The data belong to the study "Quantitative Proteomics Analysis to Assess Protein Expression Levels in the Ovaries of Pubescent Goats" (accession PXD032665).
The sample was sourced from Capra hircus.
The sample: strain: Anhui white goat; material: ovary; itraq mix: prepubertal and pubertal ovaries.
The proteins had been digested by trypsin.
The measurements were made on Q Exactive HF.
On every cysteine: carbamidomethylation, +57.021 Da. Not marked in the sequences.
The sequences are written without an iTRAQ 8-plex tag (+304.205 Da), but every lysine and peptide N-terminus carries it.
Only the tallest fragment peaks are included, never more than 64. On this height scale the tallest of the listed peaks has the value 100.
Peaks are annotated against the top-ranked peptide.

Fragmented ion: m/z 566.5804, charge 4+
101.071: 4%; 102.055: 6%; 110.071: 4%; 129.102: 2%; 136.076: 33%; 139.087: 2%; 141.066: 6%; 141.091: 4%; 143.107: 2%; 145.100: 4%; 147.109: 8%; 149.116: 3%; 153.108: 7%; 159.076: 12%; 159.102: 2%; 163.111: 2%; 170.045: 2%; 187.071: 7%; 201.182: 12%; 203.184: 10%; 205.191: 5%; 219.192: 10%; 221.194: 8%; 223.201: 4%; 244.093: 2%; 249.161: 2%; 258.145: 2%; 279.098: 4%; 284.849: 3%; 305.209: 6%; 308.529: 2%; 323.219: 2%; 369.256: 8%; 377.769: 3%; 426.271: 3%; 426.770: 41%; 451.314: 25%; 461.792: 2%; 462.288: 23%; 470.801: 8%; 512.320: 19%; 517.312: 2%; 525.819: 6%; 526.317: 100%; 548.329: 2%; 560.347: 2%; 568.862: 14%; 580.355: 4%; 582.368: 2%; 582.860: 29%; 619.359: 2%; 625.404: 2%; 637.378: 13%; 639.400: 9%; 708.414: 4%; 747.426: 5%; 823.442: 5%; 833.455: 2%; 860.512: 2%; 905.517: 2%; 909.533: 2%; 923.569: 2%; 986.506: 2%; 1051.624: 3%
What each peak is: y1+ 451.314; y2+ 580.355; y3+ 637.378; y4+ 708.414; y5+ 823.442; y6+ 986.506; b1++ 369.256; b2++ 426.770; b3+ 923.569; b3++ 462.288; b4+ 1051.624; b4++ 526.317; b5++ 582.860; b6++ 639.400; b4-H2O++ 517.312; int DA-CO 159.076; int DA 187.071; int N[Deamidated]AG 244.093; int YN[Deamidated] 279.098; int AQIL 426.271; immonium Q 101.071; immonium E 102.055; immonium Y 136.076; intact tag 305.209
Interpretation: KDAQILYN[Deamidated]AGEK
Estimated confidence: almost certain
Mods: deamidation on N8; Molecular formula: C80[13C]21H167N24[15N]3O30; Precursor error: -2.8 ppm; Matched intensity: 66%; Bond coverage: 11 of 11; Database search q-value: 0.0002; From protein: Annexin (ANXA3, A0A8C2NM08); Protein positions: 204-215; Protein's organism: Capra hircus; Order not shown by the fragments: none